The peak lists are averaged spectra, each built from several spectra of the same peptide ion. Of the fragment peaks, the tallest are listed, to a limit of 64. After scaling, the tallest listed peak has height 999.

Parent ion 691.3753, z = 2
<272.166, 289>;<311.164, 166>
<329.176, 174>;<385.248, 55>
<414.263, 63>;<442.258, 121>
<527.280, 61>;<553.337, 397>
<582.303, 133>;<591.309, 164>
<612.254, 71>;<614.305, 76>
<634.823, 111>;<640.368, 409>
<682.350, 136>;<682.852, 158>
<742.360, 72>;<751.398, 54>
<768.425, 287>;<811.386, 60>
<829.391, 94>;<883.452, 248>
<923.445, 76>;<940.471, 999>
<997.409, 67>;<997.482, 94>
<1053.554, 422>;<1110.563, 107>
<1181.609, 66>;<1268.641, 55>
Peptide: ISQLGDQSPAIPR - very strong
Modifications: none; Elemental formula: C59H100N18O20; Monoisotopic mass: 1380.7361 Da; Share of listed intensity explained: 95%; Cleavages seen: 10 of 12; Residues whose order the peaks leave open: P9-A10, P12-R13
Fragment matches:
272.166,y2
385.248,y3
553.337,y5
640.368,y6
768.425,y7
883.452,y8
940.471,y9
1053.554,y10
527.280,y10^2+
1181.609,y11
591.309,y11^2+
1268.641,y12
634.823,y12^2+
329.176,b3
442.258,b4
614.305,b6
742.360,b7
829.391,b8
997.482,b10
1110.563,b11
751.398,y7-17
923.445,y9-17
582.303,y11-18^2+
311.164,b3-18
811.386,b8-18
414.263,a4
682.852,precursor-17^2+

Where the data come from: The sample derives from Zea mays. Fragmentation was done with CID.